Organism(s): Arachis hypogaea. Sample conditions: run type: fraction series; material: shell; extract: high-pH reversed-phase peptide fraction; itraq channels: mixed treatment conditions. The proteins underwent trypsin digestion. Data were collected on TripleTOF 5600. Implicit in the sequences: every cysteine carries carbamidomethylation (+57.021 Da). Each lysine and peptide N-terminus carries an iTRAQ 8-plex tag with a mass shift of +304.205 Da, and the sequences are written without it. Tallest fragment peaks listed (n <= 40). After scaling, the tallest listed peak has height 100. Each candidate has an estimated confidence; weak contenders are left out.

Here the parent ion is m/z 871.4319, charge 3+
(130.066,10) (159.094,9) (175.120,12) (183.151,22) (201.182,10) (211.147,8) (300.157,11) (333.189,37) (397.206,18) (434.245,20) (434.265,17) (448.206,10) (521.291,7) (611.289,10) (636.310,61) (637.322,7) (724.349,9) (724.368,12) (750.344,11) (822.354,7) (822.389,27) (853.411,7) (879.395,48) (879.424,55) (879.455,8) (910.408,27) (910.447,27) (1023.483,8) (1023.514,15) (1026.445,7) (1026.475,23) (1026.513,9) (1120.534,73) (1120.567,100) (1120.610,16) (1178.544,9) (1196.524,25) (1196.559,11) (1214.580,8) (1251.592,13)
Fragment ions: 175.120 (y1 +R) | 333.189 (y3 +AS) | 611.289 (y5 +YD) | 724.368 (y6 +L) | 853.411 (y7 +E) | 910.408 (y8 +G) | 1023.514 (y9 +L) | 1120.567 (y10 +P) | 1251.592 (y11 +M) | 521.291 (b2 +ES) | 636.310 (b3 +D) | 822.389 (b4 +W) | 879.424 (b5 +G) | 1026.475 (b6 +F) | 1214.580 (b8 +TS) | 1196.559 (b8-H2O) | 300.157 (int(LGE)) | 159.094 (imm. W)
Top hit: ESDWGFTSFMPLGELYDASR
Conf.: almost certain
Modifications: only the fixed ones
Molecular formula: C111[13C]7H170N27[15N]O37S
Theoretical neutral mass: 2611.2208 Da
Explained intensity: 54%
Stretches of unproven order: E1-S2, T7-S8, Y16-D17, A18-S19